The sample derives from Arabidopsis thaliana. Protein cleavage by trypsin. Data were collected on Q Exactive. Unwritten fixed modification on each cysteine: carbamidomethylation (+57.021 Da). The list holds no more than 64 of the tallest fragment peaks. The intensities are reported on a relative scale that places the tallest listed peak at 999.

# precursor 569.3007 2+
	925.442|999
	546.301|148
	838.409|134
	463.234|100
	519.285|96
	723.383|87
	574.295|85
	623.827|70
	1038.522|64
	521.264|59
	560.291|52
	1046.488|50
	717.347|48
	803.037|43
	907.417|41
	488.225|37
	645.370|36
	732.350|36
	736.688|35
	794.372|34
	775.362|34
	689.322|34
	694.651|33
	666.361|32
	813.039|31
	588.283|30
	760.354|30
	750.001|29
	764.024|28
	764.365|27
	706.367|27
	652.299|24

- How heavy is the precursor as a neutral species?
  By the relation M = (m/z − 1.00728) × 2, M is 1136.587 Da.

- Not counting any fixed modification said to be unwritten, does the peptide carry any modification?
  Yes: deamidation on N4.

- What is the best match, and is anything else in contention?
  * VLSN[Deamidated]GFSSLGR (confident, 99%)

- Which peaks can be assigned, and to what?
  y5 519.29 | y6 666.36 | y7 723.38 | y8 838.41 | y9 925.44 | y10 1038.52 | b7-17 689.32 | b8-18 775.36 | precursor-18^2+ 560.29

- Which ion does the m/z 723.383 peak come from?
  The annotation at m/z 723.383 is y7, which stands for the last 7 residues (GFSSLGR), charge 1+.

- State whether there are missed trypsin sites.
  No.

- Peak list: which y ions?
  y5, y6, y7, y8, y9 and y10.